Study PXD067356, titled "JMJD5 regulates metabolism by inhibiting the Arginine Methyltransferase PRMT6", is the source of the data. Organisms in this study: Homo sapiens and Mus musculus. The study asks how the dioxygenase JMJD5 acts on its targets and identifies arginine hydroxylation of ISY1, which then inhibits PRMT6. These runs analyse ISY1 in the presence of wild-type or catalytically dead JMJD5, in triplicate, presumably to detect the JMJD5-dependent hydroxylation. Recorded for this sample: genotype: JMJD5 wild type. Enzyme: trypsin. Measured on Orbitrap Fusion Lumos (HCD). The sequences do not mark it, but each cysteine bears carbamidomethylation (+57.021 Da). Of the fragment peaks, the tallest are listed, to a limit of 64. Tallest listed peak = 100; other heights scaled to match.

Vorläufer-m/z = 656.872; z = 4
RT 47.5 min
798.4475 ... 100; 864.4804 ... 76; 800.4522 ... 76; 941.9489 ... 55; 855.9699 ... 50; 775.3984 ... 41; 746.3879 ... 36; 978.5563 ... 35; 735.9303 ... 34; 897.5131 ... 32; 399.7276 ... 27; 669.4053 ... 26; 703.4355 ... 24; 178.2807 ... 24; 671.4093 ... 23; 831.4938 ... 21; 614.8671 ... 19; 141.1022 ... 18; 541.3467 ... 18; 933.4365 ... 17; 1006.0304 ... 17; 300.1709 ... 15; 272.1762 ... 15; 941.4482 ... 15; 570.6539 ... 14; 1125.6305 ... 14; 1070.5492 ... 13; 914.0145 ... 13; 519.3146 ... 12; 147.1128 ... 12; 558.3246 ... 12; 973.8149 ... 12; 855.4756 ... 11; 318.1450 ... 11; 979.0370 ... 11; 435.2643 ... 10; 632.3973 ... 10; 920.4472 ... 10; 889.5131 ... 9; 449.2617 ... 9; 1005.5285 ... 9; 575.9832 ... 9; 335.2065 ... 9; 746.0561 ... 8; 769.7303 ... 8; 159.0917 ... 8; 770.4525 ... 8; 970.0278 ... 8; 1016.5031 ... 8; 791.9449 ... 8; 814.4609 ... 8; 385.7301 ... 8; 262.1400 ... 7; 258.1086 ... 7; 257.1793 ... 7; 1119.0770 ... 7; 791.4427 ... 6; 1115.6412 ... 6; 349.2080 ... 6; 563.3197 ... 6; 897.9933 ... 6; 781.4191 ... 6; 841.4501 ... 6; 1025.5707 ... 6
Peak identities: 147.1128 = y1, 1115.6412 = y9, 558.3246 = y9++, 614.8671 = y10++, 671.4093 = y11++, 735.9303 = y12++, 800.4522 = y13++, 864.4804 = y14++, 914.0145 = y15++, 541.3467 = b5, 669.4053 = b6, 335.2065 = b6++, 798.4475 = b7, 399.7276 = b7++, 897.5131 = b8, 449.2617 = b8++, 1025.5707 = b9, 791.4427 = y13-H2O++, 791.9449 = y13-NH3++, 855.4756 = y14-H2O++, 855.9699 = y14-NH3++, 970.0278 = y16-NH3++, 781.4191 = b7-NH3, 770.4525 = a7, 258.1086 = int. QE
Call: AIRSIQEVQEELLLQRLSELEK (confidence 90%)
Modified residues: none
Elemental formula: C114H198N32O38
Calculated mass: 2623.4545 Da
Intensity explained: 51%
Protein's organism: Homo sapiens
Measured neutral mass: 2623.459 Da
Probable second peptide in the scan: TSFFQALGITTK (2+), giving 349.2080 = y3, 519.3146 = y5, 632.3973 = y6, 703.4355 = y7, 831.4938 = y8, 978.5563 = y9, 1125.6305 = y10